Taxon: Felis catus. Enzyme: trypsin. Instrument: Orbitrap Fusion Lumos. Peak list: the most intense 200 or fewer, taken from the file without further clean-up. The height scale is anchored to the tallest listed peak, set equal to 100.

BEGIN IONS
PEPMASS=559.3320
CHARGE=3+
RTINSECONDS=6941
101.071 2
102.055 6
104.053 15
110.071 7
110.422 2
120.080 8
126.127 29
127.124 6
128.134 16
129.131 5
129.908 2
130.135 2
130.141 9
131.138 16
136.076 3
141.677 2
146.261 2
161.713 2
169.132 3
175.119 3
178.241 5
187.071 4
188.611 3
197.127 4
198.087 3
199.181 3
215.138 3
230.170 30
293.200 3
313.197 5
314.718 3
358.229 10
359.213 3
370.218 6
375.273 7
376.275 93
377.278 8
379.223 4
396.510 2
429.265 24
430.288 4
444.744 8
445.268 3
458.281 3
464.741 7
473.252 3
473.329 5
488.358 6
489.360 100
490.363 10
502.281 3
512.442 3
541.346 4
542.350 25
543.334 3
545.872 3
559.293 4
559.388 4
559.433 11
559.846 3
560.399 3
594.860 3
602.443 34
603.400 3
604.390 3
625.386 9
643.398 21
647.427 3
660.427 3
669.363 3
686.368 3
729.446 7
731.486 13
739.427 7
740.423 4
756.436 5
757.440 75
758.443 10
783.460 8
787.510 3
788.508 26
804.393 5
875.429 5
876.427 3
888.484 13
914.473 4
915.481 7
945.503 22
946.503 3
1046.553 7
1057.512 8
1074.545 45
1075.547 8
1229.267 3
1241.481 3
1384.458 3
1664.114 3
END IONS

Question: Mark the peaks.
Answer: 376.275 y1 +K[TMT6plex]; 489.360 y2 +L; 602.443 y3 +I; 731.486 y4 +E; 788.508 y5 +G; 358.229 b1 +[TMT6plex]-Q; 429.265 b2 +A; 542.350 b3 +L; 643.398 b4 +T; 757.440 b5 +N; 888.484 b6 +M; 945.503 b7 +G; 1074.545 b8 +E; 625.386 b4-H2O; 739.427 b5-H2O; 1057.512 b8-NH3; 729.446 a5; 1046.553 a8; 187.071 int. GE; 197.127 int. LT-H2O; 215.138 int. LT; 101.071 immonium Q; 102.055 immonium E; 104.053 immonium M; 230.170 cleaved tag; 126.127 reporter; 127.124 reporter; 128.134 reporter; 129.131 reporter; 130.135 reporter; 130.141 reporter; 131.138 reporter; 377.278 y1 iso1; 490.363 y2 iso1; 758.443 b5 iso1; 946.503 b7 iso1; 1075.547 b8 iso1

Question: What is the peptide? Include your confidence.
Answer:
#1 [TMT6plex]-QALTNMGEILK[TMT6plex] (prob. 99%)

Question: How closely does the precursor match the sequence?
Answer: Since the calculated m/z is 559.3321, the error works out to -0.2 ppm.

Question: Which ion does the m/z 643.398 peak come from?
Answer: m/z 643.398 is labelled b4, which refers to the first 4 residues (QALT), charge 1+.

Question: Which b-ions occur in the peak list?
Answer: b1, b2, b3, b4, b5, b6, b7 and b8.

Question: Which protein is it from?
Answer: 2-iminobutanoate/2-iminopropanoate deaminase (A0ABI7YKF6), residues 221 to 231.